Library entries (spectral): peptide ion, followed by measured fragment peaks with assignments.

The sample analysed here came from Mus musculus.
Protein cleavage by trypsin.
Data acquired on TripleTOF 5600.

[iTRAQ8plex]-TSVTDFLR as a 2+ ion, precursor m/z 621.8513
143.10/6
143.11/4
145.11/9
158.09/6 "y1-NH3"
160.09/11
162.09/5
175.12/24 "y1"
201.18/15
203.18/6
219.19/8
271.18/6 "y2-NH3"
323.22/4
388.25/8
406.26/4 "b1"
418.24/6 "y3-NH3"
435.27/36 "y3"
451.31/6
493.29/5 "b2"
550.30/4 "y4"
651.34/10 "y5"
697.40/4
729.40/6
750.41/6 "y6"
808.43/25 "b5"
837.44/15 "y7"
837.47/5
894.46/7
938.49/57
938.51/22
955.50/6 "b6"
1024.49/5
1024.53/7
1080.58/4
1083.60/4
1098.59/11
1100.58/6
1100.61/6
1102.60/8
1224.69/9
1242.70/100 "prec"
Match probability: 0.99